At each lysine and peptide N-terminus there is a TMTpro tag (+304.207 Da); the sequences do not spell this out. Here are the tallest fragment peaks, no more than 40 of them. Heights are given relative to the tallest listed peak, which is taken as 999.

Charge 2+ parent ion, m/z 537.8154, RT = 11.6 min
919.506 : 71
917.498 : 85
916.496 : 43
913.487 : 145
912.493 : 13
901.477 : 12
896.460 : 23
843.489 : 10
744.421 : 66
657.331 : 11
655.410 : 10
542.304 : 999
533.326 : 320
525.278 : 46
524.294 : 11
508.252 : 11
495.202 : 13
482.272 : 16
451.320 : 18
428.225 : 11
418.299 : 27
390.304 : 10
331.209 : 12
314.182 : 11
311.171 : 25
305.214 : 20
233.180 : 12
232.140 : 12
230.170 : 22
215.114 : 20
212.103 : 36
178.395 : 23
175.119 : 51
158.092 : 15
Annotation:
- y5, 542.30
- b2, 533.33
- b4, 744.42
- y1, 175.12
- y5-NH3, 525.28
- internal-PN, 212.10
- b1, 418.30
- internal-PNV, 311.17
- intact tag, 305.21
- y2-NH3, 215.11
- y1-NH3, 158.09
- y2, 232.14
- y3, 331.21
- y6, 657.33
- y3-NH3, 314.18
- y4-NH3, 428.23
- a1, 390.30
- b5, 843.49
Peptide candidates:
1. LDPNVGR, 0.99
Theoretical neutral mass: 1073.6154 Da | Error: +0.8 ppm | Bond coverage: 5 of 6 | Precursor neutral mass: 1073.616 Da | Order not fixed by the main ion series: P3-N4

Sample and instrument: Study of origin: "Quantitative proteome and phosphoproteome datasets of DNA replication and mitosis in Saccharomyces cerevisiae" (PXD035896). Source organism: Saccharomyces cerevisiae. Conditions of this sample: strain: W303; material: cells; genotype: wild type; medium: YEPD (yeast extract, peptone, glucose); method: TMT isobaric labelling. Peptides were produced with trypsin as the protease. Peptide fragmentation: HCD.